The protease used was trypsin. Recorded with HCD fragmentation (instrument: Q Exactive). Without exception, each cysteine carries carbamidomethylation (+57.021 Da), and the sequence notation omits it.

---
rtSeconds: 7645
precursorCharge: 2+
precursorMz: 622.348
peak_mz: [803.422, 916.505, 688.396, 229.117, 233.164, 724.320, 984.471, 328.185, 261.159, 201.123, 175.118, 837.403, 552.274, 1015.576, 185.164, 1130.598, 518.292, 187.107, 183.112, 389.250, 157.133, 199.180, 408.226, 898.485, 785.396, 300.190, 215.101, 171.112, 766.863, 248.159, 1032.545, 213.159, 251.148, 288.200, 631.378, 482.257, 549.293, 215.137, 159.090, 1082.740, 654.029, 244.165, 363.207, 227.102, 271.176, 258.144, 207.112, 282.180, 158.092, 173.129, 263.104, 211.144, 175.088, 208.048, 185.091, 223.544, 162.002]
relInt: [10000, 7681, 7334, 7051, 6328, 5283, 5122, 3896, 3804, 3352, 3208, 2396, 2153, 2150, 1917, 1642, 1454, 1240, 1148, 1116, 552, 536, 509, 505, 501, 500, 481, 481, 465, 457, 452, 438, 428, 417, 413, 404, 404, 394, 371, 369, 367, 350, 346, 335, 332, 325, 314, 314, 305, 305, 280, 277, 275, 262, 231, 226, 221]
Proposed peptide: LDVLDGLETLR [99%]
Modified residues: none
Calculated monoisotopic mass: 1242.6820 Da
Matched intensity: 60%
Bonds covered: 10 of 10
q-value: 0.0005
Observed mass: 1242.681 Da
Stretches of unproven order: none
Peak labels:
- 158.092: y(1)-NH3
- 171.112: int. GL
- 175.118: y(1)
- 185.164: int. VL-CO
- 187.107: int. DV-CO
- 201.123: a(2)
- 213.159: int. VL
- 215.101: int. DV
- 215.137: int. TL
- 229.117: b(2)
- 271.176: y(2)-NH3
- 288.200: y(2)
- 300.190: a(3)
- 328.185: b(3)
- 389.250: y(3)
- 518.292: y(4)
- 631.378: y(5)
- 688.396: y(6)
- 803.422: y(7)
- 916.505: y(8)
- 1015.576: y(9)
- 1130.598: y(10)